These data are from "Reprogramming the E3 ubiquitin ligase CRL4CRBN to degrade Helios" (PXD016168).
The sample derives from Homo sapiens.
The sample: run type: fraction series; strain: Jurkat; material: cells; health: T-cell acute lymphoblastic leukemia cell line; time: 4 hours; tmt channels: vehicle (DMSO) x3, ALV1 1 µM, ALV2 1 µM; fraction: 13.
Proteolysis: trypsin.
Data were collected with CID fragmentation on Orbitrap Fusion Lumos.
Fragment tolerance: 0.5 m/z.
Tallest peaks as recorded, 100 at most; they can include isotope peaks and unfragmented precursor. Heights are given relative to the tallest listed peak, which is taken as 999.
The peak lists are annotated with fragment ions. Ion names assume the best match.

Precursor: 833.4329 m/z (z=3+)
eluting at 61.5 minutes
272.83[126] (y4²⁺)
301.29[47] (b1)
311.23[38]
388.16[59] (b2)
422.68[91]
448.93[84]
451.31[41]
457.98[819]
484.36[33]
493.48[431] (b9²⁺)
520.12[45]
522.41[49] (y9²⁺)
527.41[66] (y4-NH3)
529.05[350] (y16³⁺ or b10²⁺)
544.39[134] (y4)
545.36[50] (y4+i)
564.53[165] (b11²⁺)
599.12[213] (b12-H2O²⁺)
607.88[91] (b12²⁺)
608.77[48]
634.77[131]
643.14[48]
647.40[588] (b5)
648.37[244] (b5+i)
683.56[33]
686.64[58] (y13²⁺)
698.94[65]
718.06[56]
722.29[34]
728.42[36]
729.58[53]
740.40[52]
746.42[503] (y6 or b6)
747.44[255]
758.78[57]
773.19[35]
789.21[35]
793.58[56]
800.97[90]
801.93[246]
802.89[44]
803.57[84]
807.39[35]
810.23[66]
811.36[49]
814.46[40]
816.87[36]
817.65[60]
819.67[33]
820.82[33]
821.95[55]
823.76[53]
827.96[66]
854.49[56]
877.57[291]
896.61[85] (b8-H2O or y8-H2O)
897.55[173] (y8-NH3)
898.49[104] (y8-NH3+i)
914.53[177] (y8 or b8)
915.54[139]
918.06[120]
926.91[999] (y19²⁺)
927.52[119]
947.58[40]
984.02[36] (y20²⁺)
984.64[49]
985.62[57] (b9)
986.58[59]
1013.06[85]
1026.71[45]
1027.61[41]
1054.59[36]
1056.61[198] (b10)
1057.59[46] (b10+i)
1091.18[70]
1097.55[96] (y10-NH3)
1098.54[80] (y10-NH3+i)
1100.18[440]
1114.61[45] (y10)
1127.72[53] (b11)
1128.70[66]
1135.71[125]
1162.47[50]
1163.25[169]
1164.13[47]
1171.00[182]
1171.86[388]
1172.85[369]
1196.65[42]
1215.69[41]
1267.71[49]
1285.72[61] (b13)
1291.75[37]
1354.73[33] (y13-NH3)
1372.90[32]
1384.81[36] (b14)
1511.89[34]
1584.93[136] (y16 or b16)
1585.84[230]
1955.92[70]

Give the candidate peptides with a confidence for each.
1. (+229.16)-ASSGDVPAAAASAVAEPASDVNRR (0.99)

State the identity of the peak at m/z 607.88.
Peak m/z 607.88 -> b12²⁺: the first 12 residues (ASSGDVPAAAAS), charge 2+.